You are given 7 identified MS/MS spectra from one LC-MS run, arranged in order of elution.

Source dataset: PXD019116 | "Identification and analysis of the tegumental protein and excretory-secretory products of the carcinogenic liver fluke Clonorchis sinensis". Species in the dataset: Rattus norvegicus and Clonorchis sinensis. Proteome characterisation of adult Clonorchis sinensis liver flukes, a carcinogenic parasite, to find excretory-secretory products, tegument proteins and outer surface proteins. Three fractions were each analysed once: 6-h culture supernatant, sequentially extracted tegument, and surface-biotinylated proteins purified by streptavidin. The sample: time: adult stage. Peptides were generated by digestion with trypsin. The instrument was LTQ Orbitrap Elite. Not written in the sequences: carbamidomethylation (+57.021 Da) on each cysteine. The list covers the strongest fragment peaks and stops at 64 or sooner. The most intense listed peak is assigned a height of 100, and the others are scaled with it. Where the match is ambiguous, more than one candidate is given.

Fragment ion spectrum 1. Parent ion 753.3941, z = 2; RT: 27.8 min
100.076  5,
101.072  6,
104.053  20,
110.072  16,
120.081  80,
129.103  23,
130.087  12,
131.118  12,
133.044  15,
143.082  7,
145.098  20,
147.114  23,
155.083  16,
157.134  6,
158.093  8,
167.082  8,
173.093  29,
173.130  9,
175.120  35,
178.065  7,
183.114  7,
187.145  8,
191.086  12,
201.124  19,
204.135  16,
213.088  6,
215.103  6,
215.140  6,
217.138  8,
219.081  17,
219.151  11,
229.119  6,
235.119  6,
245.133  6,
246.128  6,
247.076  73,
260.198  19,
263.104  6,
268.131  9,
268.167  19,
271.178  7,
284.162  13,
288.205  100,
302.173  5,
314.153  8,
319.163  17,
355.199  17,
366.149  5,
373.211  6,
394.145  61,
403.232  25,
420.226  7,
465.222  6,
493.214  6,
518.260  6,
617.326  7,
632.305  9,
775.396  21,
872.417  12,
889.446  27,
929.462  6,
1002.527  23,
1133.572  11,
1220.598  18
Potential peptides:
- ATLSMLNGTVDDLR (almost certain, 99%)
Fragment assignments:
100.076  5 = ?,
101.072  6 = ?,
104.053  20 = immonium M,
110.072  16 = ?,
120.081  80 = ?,
129.103  23 = ?,
130.087  12 = ?,
131.118  12 = ?,
133.044  15 = ?,
143.082  7 = ?,
145.098  20 = a2+,
147.114  23 = ?,
155.083  16 = b2-H2O+,
157.134  6 = ?,
158.093  8 = y1-NH3+,
167.082  8 = ?,
173.093  29 = b2+,
173.130  9 = LS-CO internal,
175.120  35 = y1+,
178.065  7 = ?,
183.114  7 = LS-H2O internal,
187.145  8 = TL-CO internal,
191.086  12 = SM-CO internal,
201.124  19 = LS internal,
204.135  16 = ?,
213.088  6 = ?,
215.103  6 = VD internal,
215.140  6 = TL internal,
217.138  8 = ML-CO internal,
219.081  17 = SM internal,
219.151  11 = ?,
229.119  6 = DL internal,
235.119  6 = ?,
245.133  6 = ML internal,
246.128  6 = ?,
247.076  73 = ?,
260.198  19 = ?,
263.104  6 = ?,
268.131  9 = ?,
268.167  19 = b3-H2O+,
271.178  7 = y2-NH3+,
284.162  13 = TLS-H2O internal,
288.205  100 = y2+,
302.173  5 = TLS internal,
314.153  8 = ?,
319.163  17 = ?,
355.199  17 = b4-H2O+,
366.149  5 = ?,
373.211  6 = b4+,
394.145  61 = ?,
403.232  25 = y3+,
420.226  7 = ?,
465.222  6 = ?,
493.214  6 = ?,
518.260  6 = y4+,
617.326  7 = ?,
632.305  9 = ?,
775.396  21 = y7+,
872.417  12 = b9-NH3+,
889.446  27 = b9+,
929.462  6 = ?,
1002.527  23 = y9+,
1133.572  11 = y10+,
1220.598  18 = y11+

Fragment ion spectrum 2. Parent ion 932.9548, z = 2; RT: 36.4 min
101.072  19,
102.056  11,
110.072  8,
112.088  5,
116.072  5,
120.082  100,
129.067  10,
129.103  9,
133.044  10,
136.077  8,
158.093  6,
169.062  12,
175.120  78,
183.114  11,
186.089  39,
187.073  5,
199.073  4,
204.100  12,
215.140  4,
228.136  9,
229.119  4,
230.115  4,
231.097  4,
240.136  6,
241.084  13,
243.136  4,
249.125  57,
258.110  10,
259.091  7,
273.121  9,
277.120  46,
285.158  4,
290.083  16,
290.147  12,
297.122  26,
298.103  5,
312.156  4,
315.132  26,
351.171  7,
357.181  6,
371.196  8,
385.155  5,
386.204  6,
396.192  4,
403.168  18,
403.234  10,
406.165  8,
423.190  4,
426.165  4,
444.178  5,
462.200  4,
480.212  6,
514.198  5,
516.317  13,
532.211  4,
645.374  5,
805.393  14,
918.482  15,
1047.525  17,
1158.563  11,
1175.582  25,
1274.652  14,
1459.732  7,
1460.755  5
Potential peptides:
- FEEGQVQELCEIIDR (almost certain, 99%)
Fragment assignments:
101.072  19 = immonium Q,
102.056  11 = immonium E,
110.072  8 = ?,
112.088  5 = immonium R-NH3,
116.072  5 = ?,
120.082  100 = immonium F,
129.067  10 = ?,
129.103  9 = ?,
133.044  10 = immonium C(cam),
136.077  8 = ?,
158.093  6 = y1-NH3+,
169.062  12 = EG-H2O internal,
175.120  78 = y1+,
183.114  11 = ?,
186.089  39 = GQ internal,
187.073  5 = EG internal,
199.073  4 = ?,
204.100  12 = ?,
215.140  4 = EL-CO internal,
228.136  9 = QV internal,
229.119  4 = ID internal,
230.115  4 = QE-CO internal,
231.097  4 = ?,
240.136  6 = ?,
241.084  13 = ?,
243.136  4 = EL internal,
249.125  57 = a2+,
258.110  10 = QE internal,
259.091  7 = ?,
273.121  9 = y2-NH3+,
277.120  46 = b2+,
285.158  4 = GQV internal,
290.083  16 = CE internal,
290.147  12 = y2+,
297.122  26 = EGQ-H2O internal,
298.103  5 = ?,
312.156  4 = ?,
315.132  26 = EGQ internal,
351.171  7 = ?,
357.181  6 = VQE internal,
371.196  8 = QEL internal,
385.155  5 = ELC-H2O internal,
386.204  6 = y3-NH3+,
396.192  4 = ?,
403.168  18 = ELC internal,
403.234  10 = y3+,
406.165  8 = b3+,
423.190  4 = ?,
426.165  4 = ?,
444.178  5 = EEGQ internal,
462.200  4 = ?,
480.212  6 = ?,
514.198  5 = ?,
516.317  13 = y4+,
532.211  4 = ELCE internal,
645.374  5 = ?,
805.393  14 = y6+,
918.482  15 = y7+,
1047.525  17 = y8+,
1158.563  11 = y9-NH3+,
1175.582  25 = y9+,
1274.652  14 = y10+,
1459.732  7 = y12+,
1460.755  5 = ?

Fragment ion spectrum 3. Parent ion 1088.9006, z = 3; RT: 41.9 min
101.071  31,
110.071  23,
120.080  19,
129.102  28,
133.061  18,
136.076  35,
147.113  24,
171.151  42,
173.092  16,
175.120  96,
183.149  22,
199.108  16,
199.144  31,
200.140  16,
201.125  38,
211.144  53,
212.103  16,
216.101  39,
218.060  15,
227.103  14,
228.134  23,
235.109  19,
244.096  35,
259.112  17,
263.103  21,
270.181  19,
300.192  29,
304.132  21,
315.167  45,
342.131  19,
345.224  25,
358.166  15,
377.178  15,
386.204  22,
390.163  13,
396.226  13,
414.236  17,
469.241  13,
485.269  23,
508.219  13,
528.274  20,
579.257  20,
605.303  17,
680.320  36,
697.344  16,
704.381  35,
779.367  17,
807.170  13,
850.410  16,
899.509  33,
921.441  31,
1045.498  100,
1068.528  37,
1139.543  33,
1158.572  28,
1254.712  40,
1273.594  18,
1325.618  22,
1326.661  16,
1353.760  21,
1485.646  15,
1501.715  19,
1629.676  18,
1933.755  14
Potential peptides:
- VVSQVAVPNKELDDGNVNLDIPEDVMEAVR (highly likely, 90%)
Fragment assignments:
101.071  31 = immonium Q,
110.071  23 = ?,
120.080  19 = ?,
129.102  28 = ?,
133.061  18 = ?,
136.076  35 = ?,
147.113  24 = ?,
171.151  42 = a2+,
173.092  16 = ?,
175.120  96 = y1+,
183.149  22 = ?,
199.108  16 = ?,
199.144  31 = b2+,
200.140  16 = ?,
201.125  38 = ?,
211.144  53 = ?,
212.103  16 = ?,
216.101  39 = ?,
218.060  15 = ?,
227.103  14 = ?,
228.134  23 = ?,
235.109  19 = ?,
244.096  35 = ?,
259.112  17 = ?,
263.103  21 = ?,
270.181  19 = VAV internal,
300.192  29 = ?,
304.132  21 = ?,
315.167  45 = VSQ internal,
342.131  19 = PED internal,
345.224  25 = y3+,
358.166  15 = ?,
377.178  15 = ?,
386.204  22 = SQVA internal,
390.163  13 = ?,
396.226  13 = b4-H2O+,
414.236  17 = b4+,
469.241  13 = PNKE internal,
485.269  23 = NKEL internal,
508.219  13 = ?,
528.274  20 = ?,
579.257  20 = ?,
605.303  17 = y5+,
680.320  36 = ?,
697.344  16 = ?,
704.381  35 = y6+,
779.367  17 = ?,
807.170  13 = ?,
850.410  16 = ?,
899.509  33 = ?,
921.441  31 = ?,
1045.498  100 = y9+,
1068.528  37 = ?,
1139.543  33 = ?,
1158.572  28 = y10+,
1254.712  40 = ?,
1273.594  18 = y11+,
1325.618  22 = ?,
1326.661  16 = ?,
1353.760  21 = ?,
1485.646  15 = ?,
1501.715  19 = ?,
1629.676  18 = ?,
1933.755  14 = ?

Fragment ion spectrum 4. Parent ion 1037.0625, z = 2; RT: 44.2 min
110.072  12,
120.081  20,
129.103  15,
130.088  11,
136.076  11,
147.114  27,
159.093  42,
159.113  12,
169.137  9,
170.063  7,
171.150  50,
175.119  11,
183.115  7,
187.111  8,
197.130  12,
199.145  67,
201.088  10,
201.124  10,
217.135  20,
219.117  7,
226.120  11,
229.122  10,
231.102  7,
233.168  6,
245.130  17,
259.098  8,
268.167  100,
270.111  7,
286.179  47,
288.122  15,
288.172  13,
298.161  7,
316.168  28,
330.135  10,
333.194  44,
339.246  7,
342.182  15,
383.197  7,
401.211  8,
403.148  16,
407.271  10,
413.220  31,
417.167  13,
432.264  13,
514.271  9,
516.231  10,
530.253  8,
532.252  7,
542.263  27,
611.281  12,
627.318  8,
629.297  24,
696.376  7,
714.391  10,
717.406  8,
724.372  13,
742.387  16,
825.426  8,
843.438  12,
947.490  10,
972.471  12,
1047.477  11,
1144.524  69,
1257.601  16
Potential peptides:
- VVSVPPFAESITEGDIVWK (highly likely, 90%)
Fragment assignments:
110.072  12 = ?,
120.081  20 = immonium F,
129.103  15 = y1-H2O+,
130.088  11 = y1-NH3+,
136.076  11 = ?,
147.114  27 = y1+,
159.093  42 = immonium W,
159.113  12 = ?,
169.137  9 = VP-CO internal,
170.063  7 = ?,
171.150  50 = a2+,
175.119  11 = ?,
183.115  7 = SI-H2O internal,
187.111  8 = ?,
197.130  12 = VP internal,
199.145  67 = b2+,
201.088  10 = AE internal,
201.124  10 = SI internal,
217.135  20 = PF-CO internal,
219.117  7 = ?,
226.120  11 = ?,
229.122  10 = DI internal,
231.102  7 = ?,
233.168  6 = ?,
245.130  17 = PF internal,
259.098  8 = ?,
268.167  100 = b3-H2O+,
270.111  7 = AES-H2O internal,
286.179  47 = b3+,
288.122  15 = AES internal,
288.172  13 = ?,
298.161  7 = ?,
316.168  28 = y2-NH3+,
330.135  10 = ?,
333.194  44 = y2+,
339.246  7 = ?,
342.182  15 = PPF internal,
383.197  7 = ?,
401.211  8 = ?,
403.148  16 = TEGD internal,
407.271  10 = ?,
413.220  31 = PPFA internal,
417.167  13 = ?,
432.264  13 = y3+,
514.271  9 = DIVW internal,
516.231  10 = ?,
530.253  8 = ?,
532.252  7 = ?,
542.263  27 = PPFAE internal,
611.281  12 = ?,
627.318  8 = ?,
629.297  24 = PPFAES internal,
696.376  7 = ?,
714.391  10 = ?,
717.406  8 = ?,
724.372  13 = ?,
742.387  16 = ?,
825.426  8 = ?,
843.438  12 = ?,
947.490  10 = y8+,
972.471  12 = ?,
1047.477  11 = ?,
1144.524  69 = ?,
1257.601  16 = ?

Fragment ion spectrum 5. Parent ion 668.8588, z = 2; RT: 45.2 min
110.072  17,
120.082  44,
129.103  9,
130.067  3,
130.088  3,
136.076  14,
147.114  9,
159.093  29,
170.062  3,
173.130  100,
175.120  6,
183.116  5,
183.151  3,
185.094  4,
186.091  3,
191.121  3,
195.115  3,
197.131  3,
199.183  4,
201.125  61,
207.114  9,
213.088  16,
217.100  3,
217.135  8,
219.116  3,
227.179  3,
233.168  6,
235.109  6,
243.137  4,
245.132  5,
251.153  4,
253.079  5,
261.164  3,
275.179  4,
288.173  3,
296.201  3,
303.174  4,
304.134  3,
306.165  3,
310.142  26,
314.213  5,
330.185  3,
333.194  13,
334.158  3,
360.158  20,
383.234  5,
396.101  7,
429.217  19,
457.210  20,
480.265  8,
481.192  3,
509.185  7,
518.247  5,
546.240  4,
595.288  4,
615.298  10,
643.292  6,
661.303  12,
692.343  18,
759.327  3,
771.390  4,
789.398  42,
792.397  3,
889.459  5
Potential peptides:
- SLLSFPPDFWK (almost certain, 99%)
Fragment assignments:
110.072  17 = ?,
120.082  44 = immonium F,
129.103  9 = y1-H2O+,
130.067  3 = ?,
130.088  3 = y1-NH3+,
136.076  14 = ?,
147.114  9 = y1+,
159.093  29 = immonium W,
170.062  3 = ?,
173.130  100 = a2+,
175.120  6 = ?,
183.116  5 = b2-H2O+,
183.151  3 = ?,
185.094  4 = PD-CO internal,
186.091  3 = ?,
191.121  3 = ?,
195.115  3 = PP internal,
197.131  3 = ?,
199.183  4 = LL-CO internal,
201.125  61 = b2+,
207.114  9 = SF-CO internal,
213.088  16 = PD internal,
217.100  3 = SF-H2O internal,
217.135  8 = FP-CO internal,
219.116  3 = ?,
227.179  3 = LL internal,
233.168  6 = ?,
235.109  6 = SF internal,
243.137  4 = ?,
245.132  5 = FP internal,
251.153  4 = ?,
253.079  5 = ?,
261.164  3 = ?,
275.179  4 = ?,
288.173  3 = ?,
296.201  3 = b3-H2O+,
303.174  4 = ?,
304.134  3 = ?,
306.165  3 = FW-CO internal,
310.142  26 = PPD internal,
314.213  5 = b3+,
330.185  3 = ?,
333.194  13 = y2+,
334.158  3 = FW internal,
360.158  20 = PDF internal,
383.234  5 = b4-H2O+,
396.101  7 = ?,
429.217  19 = SFPP internal,
457.210  20 = FPPD internal,
480.265  8 = y3+,
481.192  3 = ?,
509.185  7 = ?,
518.247  5 = ?,
546.240  4 = PDFW internal,
595.288  4 = y4+,
615.298  10 = ?,
643.292  6 = PPDFW internal,
661.303  12 = ?,
692.343  18 = y5+,
759.327  3 = ?,
771.390  4 = y6-H2O+,
789.398  42 = y6+,
792.397  3 = ?,
889.459  5 = ?

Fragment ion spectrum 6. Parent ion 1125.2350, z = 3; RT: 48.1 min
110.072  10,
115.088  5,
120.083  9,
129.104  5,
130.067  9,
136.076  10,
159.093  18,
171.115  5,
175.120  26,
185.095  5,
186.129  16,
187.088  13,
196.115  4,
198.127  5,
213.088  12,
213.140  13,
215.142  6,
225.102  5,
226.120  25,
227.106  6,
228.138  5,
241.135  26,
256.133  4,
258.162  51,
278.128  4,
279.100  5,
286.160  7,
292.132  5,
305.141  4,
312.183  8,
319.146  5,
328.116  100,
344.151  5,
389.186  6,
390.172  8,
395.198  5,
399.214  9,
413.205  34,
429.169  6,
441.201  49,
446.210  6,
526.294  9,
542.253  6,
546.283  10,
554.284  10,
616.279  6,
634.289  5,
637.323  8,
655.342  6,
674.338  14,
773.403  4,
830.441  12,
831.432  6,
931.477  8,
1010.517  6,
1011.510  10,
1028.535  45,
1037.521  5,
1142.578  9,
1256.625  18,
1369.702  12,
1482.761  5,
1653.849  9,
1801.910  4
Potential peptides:
- WVPDDLITPQYGSTFGNLLNNPTGVQFSHR (almost certain, 99%)
Fragment assignments:
110.072  10 = immonium H,
115.088  5 = ?,
120.083  9 = immonium F,
129.104  5 = ?,
130.067  9 = ?,
136.076  10 = immonium Y,
159.093  18 = immonium W,
171.115  5 = ?,
175.120  26 = y1+,
185.095  5 = PD-CO internal,
186.129  16 = ?,
187.088  13 = ?,
196.115  4 = ?,
198.127  5 = PQ-CO internal,
213.088  12 = PD internal,
213.140  13 = ?,
215.142  6 = IT internal,
225.102  5 = ?,
226.120  25 = PQ internal,
227.106  6 = ?,
228.138  5 = NL internal,
241.135  26 = ?,
256.133  4 = PTG internal,
258.162  51 = a2+,
278.128  4 = ?,
279.100  5 = ?,
286.160  7 = b2+,
292.132  5 = QY internal,
305.141  4 = ?,
312.183  8 = y2+,
319.146  5 = ?,
328.116  100 = PDD internal,
344.151  5 = ?,
389.186  6 = PQY internal,
390.172  8 = ?,
395.198  5 = ?,
399.214  9 = y3+,
413.205  34 = ?,
429.169  6 = ?,
441.201  49 = PDDL internal,
446.210  6 = PQYG internal,
526.294  9 = ?,
542.253  6 = ?,
546.283  10 = y4+,
554.284  10 = PDDLI internal,
616.279  6 = ?,
634.289  5 = PQYGST internal,
637.323  8 = ?,
655.342  6 = ?,
674.338  14 = y5+,
773.403  4 = y6+,
830.441  12 = y7+,
831.432  6 = ?,
931.477  8 = y8+,
1010.517  6 = y9-H2O+,
1011.510  10 = y9-NH3+,
1028.535  45 = y9+,
1037.521  5 = b9+,
1142.578  9 = y10+,
1256.625  18 = y11+,
1369.702  12 = y12+,
1482.761  5 = y13+,
1653.849  9 = y15+,
1801.910  4 = ?

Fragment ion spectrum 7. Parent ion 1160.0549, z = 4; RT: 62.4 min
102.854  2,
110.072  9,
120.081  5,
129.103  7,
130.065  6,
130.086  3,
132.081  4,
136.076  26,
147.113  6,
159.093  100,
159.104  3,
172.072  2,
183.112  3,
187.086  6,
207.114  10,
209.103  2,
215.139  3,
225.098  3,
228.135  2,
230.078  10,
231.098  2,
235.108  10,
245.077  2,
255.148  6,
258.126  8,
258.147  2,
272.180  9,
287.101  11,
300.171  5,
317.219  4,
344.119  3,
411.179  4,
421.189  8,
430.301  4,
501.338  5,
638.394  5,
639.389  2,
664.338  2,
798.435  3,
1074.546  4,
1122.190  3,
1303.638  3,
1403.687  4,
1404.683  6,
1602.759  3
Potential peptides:
- YAWLNDGITEDEVSHWLDKYDLNGDGNITLDEFCHALGLK (highly likely, 90%)
Fragment assignments:
102.854  2 = ?,
110.072  9 = immonium H,
120.081  5 = immonium F,
129.103  7 = y1-H2O+,
130.065  6 = ?,
130.086  3 = y1-NH3+,
132.081  4 = ?,
136.076  26 = immonium Y,
147.113  6 = y1+,
159.093  100 = immonium W,
159.104  3 = ?,
172.072  2 = NG internal,
183.112  3 = ?,
187.086  6 = ?,
207.114  10 = a2+,
209.103  2 = HA internal,
215.139  3 = IT internal,
225.098  3 = SH internal,
228.135  2 = LN internal,
230.078  10 = ND internal,
231.098  2 = TE internal,
235.108  10 = b2+,
245.077  2 = ED internal,
255.148  6 = ?,
258.126  8 = AW internal,
258.147  2 = ?,
272.180  9 = ?,
287.101  11 = NDG internal,
300.171  5 = WL internal,
317.219  4 = y3+,
344.119  3 = NGDG internal,
411.179  4 = SHW internal,
421.189  8 = b3+,
430.301  4 = y4+,
501.338  5 = y5+,
638.394  5 = y6+,
639.389  2 = ?,
664.338  2 = ?,
798.435  3 = y7+,
1074.546  4 = y9+,
1122.190  3 = ?,
1303.638  3 = ?,
1403.687  4 = y12+,
1404.683  6 = y12+ isotope,
1602.759  3 = ?